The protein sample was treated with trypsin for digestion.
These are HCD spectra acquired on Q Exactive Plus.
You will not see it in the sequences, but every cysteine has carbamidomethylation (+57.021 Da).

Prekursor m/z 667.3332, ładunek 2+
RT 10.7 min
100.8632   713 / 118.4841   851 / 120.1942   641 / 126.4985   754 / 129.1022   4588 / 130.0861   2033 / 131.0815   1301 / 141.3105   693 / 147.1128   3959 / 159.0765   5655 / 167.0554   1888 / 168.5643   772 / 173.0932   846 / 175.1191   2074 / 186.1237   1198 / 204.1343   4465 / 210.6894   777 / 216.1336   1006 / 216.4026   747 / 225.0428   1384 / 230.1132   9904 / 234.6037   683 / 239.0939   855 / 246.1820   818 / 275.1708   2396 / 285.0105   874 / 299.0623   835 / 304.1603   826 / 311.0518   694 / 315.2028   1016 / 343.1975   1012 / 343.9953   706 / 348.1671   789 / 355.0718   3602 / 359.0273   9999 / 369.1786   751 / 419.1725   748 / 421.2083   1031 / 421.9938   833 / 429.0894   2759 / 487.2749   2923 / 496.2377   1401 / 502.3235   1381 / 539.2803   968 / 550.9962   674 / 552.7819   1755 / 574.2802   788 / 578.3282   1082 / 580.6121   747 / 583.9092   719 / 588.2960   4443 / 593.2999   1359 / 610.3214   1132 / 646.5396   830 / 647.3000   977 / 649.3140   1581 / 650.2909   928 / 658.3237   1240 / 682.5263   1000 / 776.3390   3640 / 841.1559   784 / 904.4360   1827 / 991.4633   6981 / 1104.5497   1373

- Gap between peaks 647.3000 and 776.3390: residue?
  Taking the difference yields 129.0390, in agreement with glutamate (E), residue mass 129.0426.

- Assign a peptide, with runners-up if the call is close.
  SAALSKEDQEAGK, 99%

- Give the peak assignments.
  230.1132 b3, 991.4633 y9, 159.0765 b2, 129.1022 y1-H2O, 204.1343 y2, 588.2960 y11^2, 147.1128 y1, 776.3390 y7, 275.1708 y3, 130.0861 y1-NH3, 904.4360 y8, 552.7819 y10^2, 496.2377 y9^2, 1104.5497 y10, 131.0815 a2, 658.3237 precursor-H2O^2, 186.1237 y2-H2O, 315.2028 a4, 343.1975 b4, 216.1336 int(SK), 647.3000 y6

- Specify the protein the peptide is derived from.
  tRNA-binding domain-containing protein (AXG93_4118s1150, A0A176W0T3), residues 90 to 102; number of other genes with the same peptide: 1.

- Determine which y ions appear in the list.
  y1, y2, y3, y6, y7, y8, y9, y10 and y11.

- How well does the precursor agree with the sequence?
  The calculated m/z is 667.3333, so the error is -0.2 ppm.